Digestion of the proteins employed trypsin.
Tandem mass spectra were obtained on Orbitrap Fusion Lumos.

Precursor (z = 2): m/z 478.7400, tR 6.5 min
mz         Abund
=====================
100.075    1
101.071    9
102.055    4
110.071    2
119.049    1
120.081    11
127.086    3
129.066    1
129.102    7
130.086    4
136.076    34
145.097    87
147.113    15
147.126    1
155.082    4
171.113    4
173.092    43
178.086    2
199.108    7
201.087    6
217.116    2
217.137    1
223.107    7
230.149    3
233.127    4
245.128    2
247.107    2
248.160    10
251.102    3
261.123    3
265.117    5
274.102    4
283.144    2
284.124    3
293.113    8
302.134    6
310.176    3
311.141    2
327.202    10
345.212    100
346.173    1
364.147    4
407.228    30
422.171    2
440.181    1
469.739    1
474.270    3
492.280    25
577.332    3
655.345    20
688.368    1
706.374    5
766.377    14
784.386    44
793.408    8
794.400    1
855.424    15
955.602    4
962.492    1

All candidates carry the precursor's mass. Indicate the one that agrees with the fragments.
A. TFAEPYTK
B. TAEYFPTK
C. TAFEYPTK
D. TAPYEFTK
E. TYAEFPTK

B

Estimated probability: 0.99
Explained peaks: 345.212 y3+, 145.097 a2+, 784.386 y6+, 173.092 b2+, 136.076 immonium Y, 492.280 y4+, 655.345 y5+, 855.424 y7+, 147.113 y1+, 766.377 y6-H2O+, 120.081 immonium F, 248.160 y2+, 327.202 y3-H2O+, 293.113 EY internal, 199.108 PT internal, 129.102 y1-H2O+, 302.134 b3+, 201.087 AE internal, 265.117 EY-CO internal, 130.086 y1-NH3+, 102.055 immonium E, 155.082 b2-H2O+, 171.113 PT-CO internal, 364.147 AEY internal, 474.270 y4-H2O+, 230.149 y2-H2O+, 284.124 b3-H2O+, 283.144 YF-CO internal, 422.171 EYF-H2O internal, 245.128 FP internal, 311.141 YF internal, 440.181 EYF internal, 346.173 FPT internal, 469.739 prec-H2O++